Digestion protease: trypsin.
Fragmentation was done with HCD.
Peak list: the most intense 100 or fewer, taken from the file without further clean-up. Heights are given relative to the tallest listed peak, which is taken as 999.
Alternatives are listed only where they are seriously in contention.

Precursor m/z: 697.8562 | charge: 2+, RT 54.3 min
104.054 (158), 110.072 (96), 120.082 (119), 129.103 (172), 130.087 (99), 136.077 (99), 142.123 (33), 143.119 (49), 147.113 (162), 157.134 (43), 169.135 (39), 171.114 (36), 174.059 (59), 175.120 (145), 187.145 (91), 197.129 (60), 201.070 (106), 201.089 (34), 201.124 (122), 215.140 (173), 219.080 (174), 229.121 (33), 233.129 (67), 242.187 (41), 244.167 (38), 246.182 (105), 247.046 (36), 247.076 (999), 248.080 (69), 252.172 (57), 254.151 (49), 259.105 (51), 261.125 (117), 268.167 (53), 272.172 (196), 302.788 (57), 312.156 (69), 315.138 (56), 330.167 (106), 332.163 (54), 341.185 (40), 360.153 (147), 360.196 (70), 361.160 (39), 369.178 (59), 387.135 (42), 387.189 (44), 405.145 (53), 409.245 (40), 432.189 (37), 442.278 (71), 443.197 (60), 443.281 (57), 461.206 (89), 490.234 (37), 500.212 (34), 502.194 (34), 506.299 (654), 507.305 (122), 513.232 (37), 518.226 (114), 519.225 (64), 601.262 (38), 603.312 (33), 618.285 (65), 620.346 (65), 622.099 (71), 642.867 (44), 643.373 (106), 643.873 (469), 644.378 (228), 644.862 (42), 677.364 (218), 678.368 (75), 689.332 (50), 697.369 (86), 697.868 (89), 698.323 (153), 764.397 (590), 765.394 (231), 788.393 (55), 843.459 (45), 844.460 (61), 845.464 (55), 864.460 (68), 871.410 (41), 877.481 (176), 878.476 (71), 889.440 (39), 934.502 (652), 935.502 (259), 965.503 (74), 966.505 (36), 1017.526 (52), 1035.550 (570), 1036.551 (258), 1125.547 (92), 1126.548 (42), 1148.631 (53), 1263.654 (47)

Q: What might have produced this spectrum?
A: MDITGLSGNPYVK
Probability: 99%

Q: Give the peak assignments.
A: b(2) 247.076; y(4) 506.299; y(9) 934.502; y(7) 764.397; y(10) 1035.550; y(9) 13C 935.502; y(10) 13C 1036.551; y(7) 13C 765.394; y(6) 677.364; y(8) 877.481; a(2) 219.080; int(IT) 215.140; y(1)-H2O 129.103; y(1) 147.113; immonium M 104.054; y(4) 13C 507.305; int(LS) 201.124; int(PY) 261.125; b(5) 518.226; int(DIT) 330.167; y(2) 246.182; y(1)-NH3 130.087; immonium Y 136.077; int(IT-CO) 187.145; b(4) 461.206; y(6) 13C 678.368; y(8) 13C 878.476; b(2) 13C 248.080; int(DIT-H2O) 312.156; int(PY-CO) 233.129; y(5) 620.346; b(5) 13C 519.225; b(4)-H2O 443.197; int(IT-H2O) 197.129; a(3) 332.163; y(11) 1148.631; int(SGN) 259.105; int(GL-CO) 143.119; y(12) 1263.654; int(DITG) 387.189; y(3) 409.245; int(GNPY) 432.189; a(5) 490.234; int(GL) 171.114; y(5)-NH3 603.312; int(DI) 229.121

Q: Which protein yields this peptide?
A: Synaptotagmin-11 (Syt11, Q9R0N3, Mus musculus), residues 320 to 332; number of other genes with the same peptide: 1.

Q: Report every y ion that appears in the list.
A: y1, y2, y3, y4, y5, y6, y7, y8, y9, y10, y11 and y12.

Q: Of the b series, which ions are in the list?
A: b2, b4 and b5.